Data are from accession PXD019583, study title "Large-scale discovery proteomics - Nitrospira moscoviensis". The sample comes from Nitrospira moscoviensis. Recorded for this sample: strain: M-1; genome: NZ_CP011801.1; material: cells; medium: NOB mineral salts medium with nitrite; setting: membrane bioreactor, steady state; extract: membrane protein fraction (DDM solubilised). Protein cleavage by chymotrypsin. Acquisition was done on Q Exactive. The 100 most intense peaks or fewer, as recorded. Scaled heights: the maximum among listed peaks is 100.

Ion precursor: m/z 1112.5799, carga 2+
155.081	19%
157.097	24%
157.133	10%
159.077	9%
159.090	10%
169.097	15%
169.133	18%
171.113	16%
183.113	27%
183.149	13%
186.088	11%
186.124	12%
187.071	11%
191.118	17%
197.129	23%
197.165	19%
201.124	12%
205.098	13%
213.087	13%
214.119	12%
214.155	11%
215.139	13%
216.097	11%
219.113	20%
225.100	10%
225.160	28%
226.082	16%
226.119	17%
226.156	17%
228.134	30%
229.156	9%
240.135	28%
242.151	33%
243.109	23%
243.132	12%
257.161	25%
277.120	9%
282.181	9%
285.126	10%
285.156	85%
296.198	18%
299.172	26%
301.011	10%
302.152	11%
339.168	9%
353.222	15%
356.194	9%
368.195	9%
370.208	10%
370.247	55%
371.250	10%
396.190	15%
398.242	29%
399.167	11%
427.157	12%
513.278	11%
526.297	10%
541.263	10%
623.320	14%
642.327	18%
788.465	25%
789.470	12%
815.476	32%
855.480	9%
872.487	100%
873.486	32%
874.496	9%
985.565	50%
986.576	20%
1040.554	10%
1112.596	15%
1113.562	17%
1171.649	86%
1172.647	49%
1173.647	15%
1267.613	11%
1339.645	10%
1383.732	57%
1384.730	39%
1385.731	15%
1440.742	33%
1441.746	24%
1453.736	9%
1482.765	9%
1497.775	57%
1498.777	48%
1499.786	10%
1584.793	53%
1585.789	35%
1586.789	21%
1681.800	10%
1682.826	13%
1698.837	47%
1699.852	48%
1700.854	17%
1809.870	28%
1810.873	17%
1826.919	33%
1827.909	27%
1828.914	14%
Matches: {"GVAGIQNSGGPDWLGGRIEEVL": "99%"}
Error: +7.6 ppm | Explained intensity: 69% | Cleavages seen: 13 of 21 | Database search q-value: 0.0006 | Species: Nitrospira moscoviensis
Identified fragments:
m/z 872.487: y8
m/z 1171.649: y10
m/z 285.156: b4
m/z 1497.775: y14
m/z 1383.732: y12
m/z 370.247: a5
m/z 1584.793: y15
m/z 985.565: y9
m/z 1172.647: y10 isotope
m/z 1498.777: y14 isotope
m/z 1699.852: y16 isotope
m/z 1698.837: y16
m/z 1384.730: y12 isotope
m/z 1585.789: y15 isotope
m/z 242.151: internal IQ
m/z 1440.742: y13
m/z 1826.919: y17
m/z 815.476: y7
m/z 873.486: y8 isotope
m/z 228.134: b3
m/z 398.242: b5
m/z 1809.870: y17-17
m/z 1827.909: y17 isotope
m/z 299.172: internal GIQ
m/z 257.161: a4
m/z 157.097: b2
m/z 1441.746: y13 isotope
m/z 243.109: internal QN
m/z 1586.789: y15 2nd isotope
m/z 986.576: y9 isotope
m/z 155.081: internal GP
m/z 1700.854: y16 2nd isotope
m/z 1810.873: y17-17 isotope
m/z 171.113: internal VA
m/z 1173.647: y10 2nd isotope
m/z 1385.731: y12 2nd isotope
m/z 1828.914: y17 2nd isotope
m/z 623.320: b7-17
m/z 213.087: internal PD
m/z 215.139: internal IE-28
m/z 243.132: internal IE
m/z 214.155: internal IQ-28
m/z 399.167: internal PDW
m/z 1499.786: y14 2nd isotope
m/z 1681.800: y16-17
m/z 526.297: b6
m/z 159.090: immonium W
m/z 371.250: a5 isotope
m/z 370.208: internal AGIQ
m/z 874.496: y8 2nd isotope
m/z 356.194: internal IQN